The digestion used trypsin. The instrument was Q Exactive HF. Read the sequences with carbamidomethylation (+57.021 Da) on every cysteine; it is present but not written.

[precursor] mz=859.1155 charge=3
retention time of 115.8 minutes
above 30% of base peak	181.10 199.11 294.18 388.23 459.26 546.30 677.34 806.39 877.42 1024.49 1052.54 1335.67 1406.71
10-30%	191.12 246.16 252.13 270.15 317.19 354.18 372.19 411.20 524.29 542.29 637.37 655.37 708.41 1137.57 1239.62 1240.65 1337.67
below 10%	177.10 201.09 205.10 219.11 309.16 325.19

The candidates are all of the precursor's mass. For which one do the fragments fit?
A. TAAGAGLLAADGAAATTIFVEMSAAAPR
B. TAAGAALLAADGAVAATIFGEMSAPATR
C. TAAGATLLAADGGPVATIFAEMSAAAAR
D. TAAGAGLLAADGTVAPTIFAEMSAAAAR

D fits best. b and y ions matched to peaks: 3 for A, 1 for B, 11 for C and 16 for D.

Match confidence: 0.99
Labelled peaks: internal PT-H2O (181.10) | internal FA-CO (191.12) | internal PT (199.11) | internal AE (201.09) | internal FA (219.11) | y2 (246.16) | internal APT-H2O (252.13) | internal APT (270.15) | y3 (317.19) | b5-H2O (354.18) | b5 (372.19) | y4 (388.23) | b6-H2O (411.20) | y5 (459.26) | b7-H2O (524.29) | b7 (542.29) | y6 (546.30) | b8-H2O (637.37) | b8 (655.37) | y7 (677.34) | b9-H2O (708.41) | y8 (806.39) | y9 (877.42) | y10 (1024.49) | b13-H2O (1052.54) | y11 (1137.57) | b15 (1240.65) | y13 (1335.67) | y14 (1406.71)